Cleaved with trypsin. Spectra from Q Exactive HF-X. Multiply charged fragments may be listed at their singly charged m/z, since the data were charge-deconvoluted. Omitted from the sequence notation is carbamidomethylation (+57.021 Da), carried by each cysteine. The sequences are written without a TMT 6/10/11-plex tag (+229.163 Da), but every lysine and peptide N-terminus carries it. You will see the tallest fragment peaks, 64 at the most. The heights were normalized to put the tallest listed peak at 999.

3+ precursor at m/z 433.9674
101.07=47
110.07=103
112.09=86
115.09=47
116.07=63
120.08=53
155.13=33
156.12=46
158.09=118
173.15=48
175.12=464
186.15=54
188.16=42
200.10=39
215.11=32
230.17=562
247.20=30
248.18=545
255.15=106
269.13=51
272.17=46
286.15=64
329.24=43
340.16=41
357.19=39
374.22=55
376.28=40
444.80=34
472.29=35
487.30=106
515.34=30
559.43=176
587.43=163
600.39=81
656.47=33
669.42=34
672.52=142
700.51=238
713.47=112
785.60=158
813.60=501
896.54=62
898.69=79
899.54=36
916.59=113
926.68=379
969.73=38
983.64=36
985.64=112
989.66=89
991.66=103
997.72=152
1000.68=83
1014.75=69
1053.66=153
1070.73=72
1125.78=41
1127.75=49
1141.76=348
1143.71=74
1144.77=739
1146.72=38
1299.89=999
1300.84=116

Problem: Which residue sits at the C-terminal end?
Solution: R = arginine.

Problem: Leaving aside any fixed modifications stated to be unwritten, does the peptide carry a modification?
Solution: Nope.

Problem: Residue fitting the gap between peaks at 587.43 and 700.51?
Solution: For a gap of 113.08, the match is leucine or isoleucine (L/I), with residue mass 113.08.

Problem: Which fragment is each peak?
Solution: 175.12 [y(1) +R]; 374.22 [y(3) +AQ]; 487.30 [y(4) +L]; 600.39 [y(5) +L]; 713.47 [y(6) +L]; 587.43 [b(1) +K]; 700.51 [b(2) +L]; 813.60 [b(3) +L]; 926.68 [b(4) +L]; 997.72 [b(5) +A]; 1125.78 [b(6) +Q]; 158.09 [y(1)-17]; 286.15 [y(2)-17]; 357.19 [y(3)-17]; 559.43 [a(1)]; 672.52 [a(2)]; 785.60 [a(3)]; 898.69 [a(4)]; 969.73 [a(5)]; 1299.89 [p]; 101.07 [Imm-Q]; 112.09 [Imm-R-17]; 230.17 [intact tag]

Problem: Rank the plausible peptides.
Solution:
1) KLLLAQR | 0.99

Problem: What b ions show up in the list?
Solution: b1, b2, b3, b4, b5 and b6.

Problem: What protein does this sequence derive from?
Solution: A-kinase anchor protein 17A (AKAP17A, Q02040), residues 362 to 368.

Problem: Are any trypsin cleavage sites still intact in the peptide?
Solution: Yes: after K1 (1 in all).